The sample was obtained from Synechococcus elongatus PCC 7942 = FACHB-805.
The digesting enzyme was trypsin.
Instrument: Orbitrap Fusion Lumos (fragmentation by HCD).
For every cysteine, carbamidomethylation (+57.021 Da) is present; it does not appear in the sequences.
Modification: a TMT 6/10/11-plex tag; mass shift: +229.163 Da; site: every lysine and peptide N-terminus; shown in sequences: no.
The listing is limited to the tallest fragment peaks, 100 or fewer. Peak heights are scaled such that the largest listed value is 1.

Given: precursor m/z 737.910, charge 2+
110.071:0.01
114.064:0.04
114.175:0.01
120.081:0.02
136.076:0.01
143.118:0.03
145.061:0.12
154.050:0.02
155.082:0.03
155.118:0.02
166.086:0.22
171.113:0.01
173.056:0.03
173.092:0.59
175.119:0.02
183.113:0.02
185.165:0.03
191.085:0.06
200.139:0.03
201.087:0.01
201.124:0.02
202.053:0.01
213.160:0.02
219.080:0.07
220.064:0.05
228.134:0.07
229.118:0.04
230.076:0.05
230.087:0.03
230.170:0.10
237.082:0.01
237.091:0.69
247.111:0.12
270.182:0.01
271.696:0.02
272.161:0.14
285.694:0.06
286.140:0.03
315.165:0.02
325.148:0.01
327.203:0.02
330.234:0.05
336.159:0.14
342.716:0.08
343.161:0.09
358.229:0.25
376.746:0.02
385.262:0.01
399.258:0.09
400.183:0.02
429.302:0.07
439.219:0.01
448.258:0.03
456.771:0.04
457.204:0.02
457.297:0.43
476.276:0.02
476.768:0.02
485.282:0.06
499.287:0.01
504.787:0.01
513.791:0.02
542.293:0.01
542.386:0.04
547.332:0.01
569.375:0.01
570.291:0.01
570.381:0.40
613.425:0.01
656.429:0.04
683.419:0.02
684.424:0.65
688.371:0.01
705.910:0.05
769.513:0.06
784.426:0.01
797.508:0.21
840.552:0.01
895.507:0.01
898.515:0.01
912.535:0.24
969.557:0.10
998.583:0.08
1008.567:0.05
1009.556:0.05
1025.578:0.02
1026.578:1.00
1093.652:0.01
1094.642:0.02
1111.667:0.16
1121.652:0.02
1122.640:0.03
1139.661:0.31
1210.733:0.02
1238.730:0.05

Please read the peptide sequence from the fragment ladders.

The neutral mass of the precursor (m/z 737.910, 2+) is 1473.805 Da.

b series, read from the N-terminus, beginning at a proton (1.007):
b1 358.229: +357.222 = Q with the terminal +229.16
b2 457.297: +99.068 = V
b3 570.381: +113.084 = L/I
b4 684.424: +114.043 = N
b5 797.508: +113.084 = L/I
b6 912.535: +115.027 = D
b7 969.557: +57.022 = G
b8 1026.578: +57.021 = G
b9 1139.661: +113.083 = L/I
b10 1238.730: +99.069 = V
(MH+ - H2O) less the final b ion: 218.07 = a gap that may be A + M(+15.99), or M + S (this step gives no order)

Reading, N- to C-terminus: QVLNLDGGLV{218.07} (unresolved stretches are given as masses). Any L could be I.

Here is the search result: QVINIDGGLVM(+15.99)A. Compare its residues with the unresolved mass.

218.07: M(+15.99)A, 218.073 by calculation
The whole peptide comes to 1473.806 Da, against 1473.805 measured.

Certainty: 99%
Peak labels:
1026.578  b8
237.091  y2
684.424  b4
173.092  y2-CH4SO
457.297  b2
570.381  b3
1139.661  b9
358.229  b1
912.535  b6
797.508  b5
1111.667  a9
336.159  y3
272.161  y3-CH4SO
145.061  internal-DG-CO
247.111  internal-VM(+15.99)
969.557  b7
230.170  intact tag
343.161  internal-NID
998.583  a8
228.134  internal-IN
429.302  a2
219.080  y2-H2O
769.513  a5
230.076  internal-DGG
330.234  a1
1238.730  b10
1009.556  b8-NH3
705.910  prec-CH4SO^2+
1008.567  b8-H2O
656.429  a4
542.386  a3
229.118  internal-ID
200.139  internal-IN-CO
1122.640  b9-NH3
286.140  internal-IDG
185.165  internal-VI-CO
143.118  internal-GL-CO
173.056  internal-DG
1121.652  b9-H2O
1210.733  a10
327.203  internal-VIN
201.124  internal-ID-CO
213.160  internal-VI
400.183  internal-NIDG
171.113  internal-GL
499.287  y6-CH4SO
270.182  internal-GLV
895.507  b6-NH3